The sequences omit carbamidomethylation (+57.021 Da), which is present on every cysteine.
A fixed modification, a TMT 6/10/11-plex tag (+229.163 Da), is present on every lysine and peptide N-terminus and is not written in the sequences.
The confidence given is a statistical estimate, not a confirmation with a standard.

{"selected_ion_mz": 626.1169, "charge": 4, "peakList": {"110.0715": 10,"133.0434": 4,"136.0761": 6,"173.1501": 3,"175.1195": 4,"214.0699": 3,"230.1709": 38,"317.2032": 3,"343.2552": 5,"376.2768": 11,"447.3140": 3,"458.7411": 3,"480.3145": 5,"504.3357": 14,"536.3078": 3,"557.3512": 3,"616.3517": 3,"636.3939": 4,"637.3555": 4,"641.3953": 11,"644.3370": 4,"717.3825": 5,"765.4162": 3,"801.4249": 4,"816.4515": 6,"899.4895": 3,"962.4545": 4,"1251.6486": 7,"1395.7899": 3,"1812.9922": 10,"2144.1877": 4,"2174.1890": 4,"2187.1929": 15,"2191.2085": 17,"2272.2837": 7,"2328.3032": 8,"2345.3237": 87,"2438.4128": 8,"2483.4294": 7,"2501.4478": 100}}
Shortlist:
1. SFVKGECKLQTCK - good
Mods: only the fixed ones | Precursor mass error: +2.7 ppm | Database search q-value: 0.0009 | Source protein: Zinc finger CCCH-type antiviral protein 1-like (ZC3HAV1L, Q96H79) | Organism: Homo sapiens | Stretches of unproven order: F2-E6, C7-L9
Peak assignments: 133.0434 = imm. C(cam), 230.1709 = intact tag, 317.2032 = b1, 376.2768 = y1, 536.3078 = y2, 637.3555 = y3, 765.4162 = y4, 1395.7899 = y7, 2501.4478 = p

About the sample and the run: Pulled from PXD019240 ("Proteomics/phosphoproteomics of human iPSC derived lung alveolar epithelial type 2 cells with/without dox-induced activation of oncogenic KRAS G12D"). The sample was sourced from Homo sapiens. Experimental condition: strain: iPSC line with NKX2-1 GFP and SFTPC tdTomato reporters; material: iPSC-derived alveolar epithelial type 2 cells; genotype: doxycycline-inducible KRAS G12D in AAVS1; extract: whole proteome; tmt mix: doxycycline vs vehicle. enzyme=trypsin. Instrument of acquisition: Q Exactive HF-X. Charge deconvolution was applied to those fragments whose charge was readable.